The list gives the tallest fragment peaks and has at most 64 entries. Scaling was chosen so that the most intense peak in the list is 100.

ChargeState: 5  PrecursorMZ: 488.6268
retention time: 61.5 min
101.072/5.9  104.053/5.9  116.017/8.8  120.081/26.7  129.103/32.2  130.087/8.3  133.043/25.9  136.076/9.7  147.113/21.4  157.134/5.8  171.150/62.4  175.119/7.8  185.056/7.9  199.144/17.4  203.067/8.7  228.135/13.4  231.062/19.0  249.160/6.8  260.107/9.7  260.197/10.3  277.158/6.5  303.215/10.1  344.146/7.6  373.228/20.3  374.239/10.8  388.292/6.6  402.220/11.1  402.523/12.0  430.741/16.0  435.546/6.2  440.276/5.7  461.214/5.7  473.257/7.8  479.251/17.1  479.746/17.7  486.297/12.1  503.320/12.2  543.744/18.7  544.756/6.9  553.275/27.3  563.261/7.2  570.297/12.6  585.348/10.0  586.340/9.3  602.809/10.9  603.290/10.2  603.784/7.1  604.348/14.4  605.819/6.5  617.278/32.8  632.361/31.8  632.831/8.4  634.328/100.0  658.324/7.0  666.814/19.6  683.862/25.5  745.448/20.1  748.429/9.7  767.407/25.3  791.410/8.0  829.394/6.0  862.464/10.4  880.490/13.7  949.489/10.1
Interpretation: DKYRHPEC[+57.0215]FVC[+57.0215]ADC[+57.0215]NLNLK
Conf.: 0.90
Close rivals: none
Mods: carbamidomethylation on C8, carbamidomethylation on C11 and carbamidomethylation on C14
Intensity explained: 23%
Backbone bonds with an ion: 6 of 18
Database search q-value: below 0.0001
Measured neutral mass: 2438.098 Da
Residues the ladder does not order: D1-C8, C11-L16
Assignments: 617.28 b9^2; 129.10 y1-18; 120.08 Imm-F; 133.04 Imm-C(cam); 147.11 y1; 666.81 b10^2; 543.74 b8^2; 374.24 y3; 260.20 y2; 136.08 Imm-Y; 130.09 y1-17; 603.78 y10^2

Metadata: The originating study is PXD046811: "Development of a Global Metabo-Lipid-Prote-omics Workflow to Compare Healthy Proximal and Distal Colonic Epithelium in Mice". In terms of species, the sample is from Mus musculus. Recorded for this sample: genotype: wild type; health: healthy. Proteins were cut into peptides with trypsin. The instrument was Q Exactive HF-X, and the fragmentation method was HCD.